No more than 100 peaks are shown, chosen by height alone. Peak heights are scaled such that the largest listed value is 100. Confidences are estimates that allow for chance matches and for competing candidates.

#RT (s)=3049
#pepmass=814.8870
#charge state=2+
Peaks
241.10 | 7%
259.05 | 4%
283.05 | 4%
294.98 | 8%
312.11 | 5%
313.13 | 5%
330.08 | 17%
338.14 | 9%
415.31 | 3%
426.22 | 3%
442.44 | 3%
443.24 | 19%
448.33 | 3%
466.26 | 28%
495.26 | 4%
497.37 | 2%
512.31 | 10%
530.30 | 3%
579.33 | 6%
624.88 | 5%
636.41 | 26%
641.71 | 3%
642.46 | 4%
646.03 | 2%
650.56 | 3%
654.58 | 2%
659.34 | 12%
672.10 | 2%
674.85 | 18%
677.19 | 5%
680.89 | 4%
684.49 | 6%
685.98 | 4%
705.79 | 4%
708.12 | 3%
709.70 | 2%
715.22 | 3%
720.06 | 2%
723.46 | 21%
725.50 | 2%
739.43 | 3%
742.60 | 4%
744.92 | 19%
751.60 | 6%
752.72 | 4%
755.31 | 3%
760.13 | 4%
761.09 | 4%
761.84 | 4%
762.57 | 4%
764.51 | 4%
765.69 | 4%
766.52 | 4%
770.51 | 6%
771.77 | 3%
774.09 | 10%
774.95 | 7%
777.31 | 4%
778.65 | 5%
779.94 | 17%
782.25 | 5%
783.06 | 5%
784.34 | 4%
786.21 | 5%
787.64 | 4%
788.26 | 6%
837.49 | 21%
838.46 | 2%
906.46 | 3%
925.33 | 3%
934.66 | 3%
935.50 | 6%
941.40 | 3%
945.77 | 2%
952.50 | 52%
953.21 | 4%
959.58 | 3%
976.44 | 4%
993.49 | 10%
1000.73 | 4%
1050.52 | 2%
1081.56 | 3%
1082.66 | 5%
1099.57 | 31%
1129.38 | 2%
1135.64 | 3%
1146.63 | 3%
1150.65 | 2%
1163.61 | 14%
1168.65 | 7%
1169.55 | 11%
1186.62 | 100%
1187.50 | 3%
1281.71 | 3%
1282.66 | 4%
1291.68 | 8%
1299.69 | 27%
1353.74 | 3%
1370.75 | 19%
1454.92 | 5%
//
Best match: [Carbamidomethyl]-NSAISFDNSGIQYR
Match confidence: 70%
Lower-ranked matches: another sequence or form - 30%
Peaks accounted for: 338.14 = y2; 466.26 = y3; 579.33 = y4; 636.41 = y5; 723.46 = y6; 837.49 = y7; 952.50 = y8; 1099.57 = y9; 1186.62 = y10; 1299.69 = y11; 1370.75 = y12; 330.08 = b3; 443.24 = b4; 530.30 = b5; 906.46 = b8; 993.49 = b9; 1050.52 = b10; 1163.61 = b11; 1291.68 = b12; 448.33 = y3-H2O; 935.50 = y8-NH3; 1081.56 = y9-H2O; 1168.65 = y10-H2O; 1169.55 = y10-NH3; 1281.71 = y11-H2O; 1282.66 = y11-NH3; 1353.74 = y12-NH3; 241.10 = b2-H2O; 312.11 = b3-H2O; 313.13 = b3-NH3; 426.22 = b4-NH3; 512.31 = b5-H2O; 659.34 = b6-H2O; 976.44 = b9-NH3; 1146.63 = b11-NH3; 415.31 = a4; 1135.64 = a11; 838.46 = y7 isotope; 1187.50 = y10 isotope

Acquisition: Organisms in this study: Mus musculus and Rattus norvegicus. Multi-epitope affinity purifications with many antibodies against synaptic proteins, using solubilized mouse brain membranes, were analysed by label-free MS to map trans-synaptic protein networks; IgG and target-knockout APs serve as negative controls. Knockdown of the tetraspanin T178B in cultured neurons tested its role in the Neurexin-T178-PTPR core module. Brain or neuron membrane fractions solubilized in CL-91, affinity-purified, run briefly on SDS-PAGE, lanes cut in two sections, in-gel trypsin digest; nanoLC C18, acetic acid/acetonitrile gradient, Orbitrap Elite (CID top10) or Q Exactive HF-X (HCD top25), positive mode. Sample details: material: brain membrane fraction; treatment: affinity purification with anti-GBRA1; method: Orbitrap Elite, CID top10. Digestion protease: trypsin. Fragment m/z values are accurate only to about 0.5.